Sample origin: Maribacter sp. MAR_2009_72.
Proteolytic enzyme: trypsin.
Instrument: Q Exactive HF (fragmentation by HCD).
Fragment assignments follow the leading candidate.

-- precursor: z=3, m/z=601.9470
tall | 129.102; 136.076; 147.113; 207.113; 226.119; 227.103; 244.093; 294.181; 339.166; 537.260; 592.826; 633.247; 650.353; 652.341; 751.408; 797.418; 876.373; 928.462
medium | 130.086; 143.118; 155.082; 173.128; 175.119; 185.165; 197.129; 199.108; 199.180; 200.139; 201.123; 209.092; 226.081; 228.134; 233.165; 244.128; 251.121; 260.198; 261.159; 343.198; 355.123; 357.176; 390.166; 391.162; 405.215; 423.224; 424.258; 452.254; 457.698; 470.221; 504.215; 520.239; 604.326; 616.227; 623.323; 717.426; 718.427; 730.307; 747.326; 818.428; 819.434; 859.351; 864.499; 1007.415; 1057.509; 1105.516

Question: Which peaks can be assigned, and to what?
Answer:
147.113 y1
294.181 y2
423.224 y3
537.260 y4
650.353 y5
797.418 y6
928.462 y7
1057.509 y8
244.128 b2
470.221 b4
747.326 b6
876.373 b7
1007.415 b8
504.215 b8(2+)
129.102 y1-18
130.086 y1-17
405.215 y3-18
520.239 y4-17
226.119 b2-18
227.103 b2-17
730.307 b6-17
859.351 b7-17
200.139 internal-LN-28
226.081 internal-NE-18
228.134 internal-LN
233.165 internal-FL-28
244.093 internal-NE
261.159 internal-FL
339.166 internal-LNE-18
357.176 internal-LNE
390.166 internal-PEY
391.162 internal-NEF
633.247 internal-PEYNE
136.076 Imm-Y

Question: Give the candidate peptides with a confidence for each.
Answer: DKPEYNEMFLNEFK
Probability correct: 99%

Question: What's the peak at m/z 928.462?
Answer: The identity of the m/z 928.462 peak is y7: the last 7 residues (MFLNEFK), charge 1+.